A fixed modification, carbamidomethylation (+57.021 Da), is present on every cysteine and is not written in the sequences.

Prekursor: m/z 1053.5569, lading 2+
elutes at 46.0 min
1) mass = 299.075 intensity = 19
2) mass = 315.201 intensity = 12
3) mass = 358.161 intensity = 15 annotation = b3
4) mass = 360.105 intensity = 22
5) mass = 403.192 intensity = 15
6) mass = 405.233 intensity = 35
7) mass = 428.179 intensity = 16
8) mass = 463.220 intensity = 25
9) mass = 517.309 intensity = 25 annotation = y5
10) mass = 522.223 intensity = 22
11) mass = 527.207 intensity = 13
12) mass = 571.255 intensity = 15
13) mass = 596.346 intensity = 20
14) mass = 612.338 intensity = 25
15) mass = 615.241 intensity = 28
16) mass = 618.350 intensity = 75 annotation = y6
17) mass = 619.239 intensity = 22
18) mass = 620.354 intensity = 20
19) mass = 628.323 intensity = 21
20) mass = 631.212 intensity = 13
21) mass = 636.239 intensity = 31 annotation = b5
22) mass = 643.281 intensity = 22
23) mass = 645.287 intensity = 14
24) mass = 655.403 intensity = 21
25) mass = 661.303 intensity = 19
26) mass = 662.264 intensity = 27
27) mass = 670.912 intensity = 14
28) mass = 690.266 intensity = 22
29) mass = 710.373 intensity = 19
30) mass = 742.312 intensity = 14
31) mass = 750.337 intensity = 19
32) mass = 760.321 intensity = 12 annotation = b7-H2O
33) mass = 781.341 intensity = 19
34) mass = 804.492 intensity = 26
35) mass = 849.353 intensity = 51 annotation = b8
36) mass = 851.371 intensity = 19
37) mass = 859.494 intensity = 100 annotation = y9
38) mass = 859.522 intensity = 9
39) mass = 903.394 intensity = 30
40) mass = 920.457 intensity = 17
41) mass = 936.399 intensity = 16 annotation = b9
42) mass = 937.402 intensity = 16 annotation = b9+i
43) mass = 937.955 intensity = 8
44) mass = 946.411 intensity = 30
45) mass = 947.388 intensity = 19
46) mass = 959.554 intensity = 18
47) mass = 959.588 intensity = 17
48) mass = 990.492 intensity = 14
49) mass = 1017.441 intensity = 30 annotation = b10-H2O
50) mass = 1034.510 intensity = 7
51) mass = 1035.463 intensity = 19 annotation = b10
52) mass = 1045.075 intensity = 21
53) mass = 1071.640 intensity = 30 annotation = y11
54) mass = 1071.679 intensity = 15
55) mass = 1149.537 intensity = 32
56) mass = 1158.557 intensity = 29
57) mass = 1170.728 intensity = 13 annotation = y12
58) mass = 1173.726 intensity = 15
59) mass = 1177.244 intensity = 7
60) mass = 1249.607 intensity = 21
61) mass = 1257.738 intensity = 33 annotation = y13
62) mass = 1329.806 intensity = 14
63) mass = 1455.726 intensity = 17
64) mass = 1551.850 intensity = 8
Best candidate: EDLYDAAASVLVGALTTAVAR
P(correct): 0.90
Error: -0.6 ppm
Share of listed intensity explained: 33%
Backbone bonds with an ion: 8 of 20
Source protein: 6-phosphogluconolactonase (pgl, Q9A6N1)
Position in protein: 15-35
Order taken from the database: E1-L3, Y4-D5, L11-V12, G13-L15, T17-R21

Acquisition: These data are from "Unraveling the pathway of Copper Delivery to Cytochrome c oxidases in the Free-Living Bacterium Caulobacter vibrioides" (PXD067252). The sample was prepared from Caulobacter vibrioides NA1000. Conditions of this sample: strain: NA1000; material: whole cells. Protease for the digest: trypsin. The mass spectrometer was timsTOF Pro.